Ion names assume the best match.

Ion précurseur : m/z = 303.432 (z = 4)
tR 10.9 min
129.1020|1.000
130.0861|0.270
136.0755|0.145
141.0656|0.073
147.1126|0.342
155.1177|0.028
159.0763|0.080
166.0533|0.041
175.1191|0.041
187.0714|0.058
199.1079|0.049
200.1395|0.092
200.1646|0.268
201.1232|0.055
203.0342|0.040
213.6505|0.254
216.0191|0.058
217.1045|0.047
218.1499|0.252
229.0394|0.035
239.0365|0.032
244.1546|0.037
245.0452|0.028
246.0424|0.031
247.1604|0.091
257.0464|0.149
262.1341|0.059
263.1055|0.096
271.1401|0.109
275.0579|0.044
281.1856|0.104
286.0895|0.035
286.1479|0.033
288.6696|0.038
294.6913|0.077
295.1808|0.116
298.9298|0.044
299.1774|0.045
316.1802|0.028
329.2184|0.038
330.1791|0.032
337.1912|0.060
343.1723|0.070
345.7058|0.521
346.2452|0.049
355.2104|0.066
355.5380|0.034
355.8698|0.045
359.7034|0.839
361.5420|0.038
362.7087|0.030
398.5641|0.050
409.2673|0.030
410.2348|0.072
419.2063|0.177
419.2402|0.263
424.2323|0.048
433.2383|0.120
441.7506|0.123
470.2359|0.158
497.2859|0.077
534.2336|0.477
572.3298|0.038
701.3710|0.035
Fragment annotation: 129.1020: y(1)-H2O, 359.7034: b(5)^2, 147.1126: y(1), 130.0861: y(1)-NH3, 213.6505: b(3)^2, 218.1499: y(2), 136.0755: Imm-Y, 433.2383: b(6)^2, 295.1808: b(4)^2, 200.1395: y(2)-H2O, 247.1604: y(4)^2, 497.2859: b(7)^2, 201.1232: y(2)-NH3, 346.2452: y(3), 424.2323: b(6)-H2O^2, 299.1774: parent-NH3^4, 355.8698: b(8)^3 isotope, 298.9298: parent-H2O^4, 329.2184: y(3)-NH3, 572.3298: b(4)-NH3, 701.3710: b(5)-NH3, 355.5380: b(8)^3, 409.2673: b(3)-NH3
Likeliest peptide: RIRYEFKAK
Match probability: 0.99
Mods: none; Intensity explained: 51%; Bonds covered: 6 of 8; Protein: Carboxyl-terminal PDZ ligand of neuronal nitric oxide synthase protein (NOS1AP, O75052); Protein positions: 57-65; Species: Homo sapiens; Order not shown by the fragments: R1-R3

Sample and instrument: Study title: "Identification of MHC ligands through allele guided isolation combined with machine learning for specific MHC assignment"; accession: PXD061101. organism=Homo sapiens. The peptides were analyzed without enzymatic digestion. The instrument was Q Exactive, and the fragmentation method was HCD.